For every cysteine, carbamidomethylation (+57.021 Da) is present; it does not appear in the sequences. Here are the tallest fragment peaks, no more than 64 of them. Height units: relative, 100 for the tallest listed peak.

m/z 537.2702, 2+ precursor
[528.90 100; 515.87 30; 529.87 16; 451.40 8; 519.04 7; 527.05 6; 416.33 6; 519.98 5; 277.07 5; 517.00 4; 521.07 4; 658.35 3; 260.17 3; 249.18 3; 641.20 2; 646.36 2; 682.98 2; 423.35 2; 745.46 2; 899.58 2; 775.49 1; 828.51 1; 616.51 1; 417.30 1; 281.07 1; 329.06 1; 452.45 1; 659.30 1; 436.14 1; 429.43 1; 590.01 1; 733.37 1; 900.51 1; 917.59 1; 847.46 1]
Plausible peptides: {"(+43.01)-EREAELGAR": "fair"}
Neutral mass: 1072.526 Da
Ions assigned: 416.33 y_4 | 417.30 y_4 M+1 | 451.40 y_8^2 | 641.20 b_5-NH3 | 658.35 b_5 | 659.30 b_5 M+1

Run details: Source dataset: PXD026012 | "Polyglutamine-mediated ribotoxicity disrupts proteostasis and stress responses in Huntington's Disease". Species in the dataset: Homo sapiens and Mus musculus. The study asks how polyglutamine-expanded huntingtin disrupts translation, leading to ribosome pausing, collisions and eIF5A depletion in Huntington's disease models. Proteomics was done on isolated polysomes, including RNase-digested polysomes, and on detergent-resistant aggregate fractions from HD mouse brain and cultured cells. The sample: method: CID, ion trap MS/MS peak list (MaxQuant). Protease: trypsin. Low-resolution MS/MS; allow 0.5 m/z on fragment masses.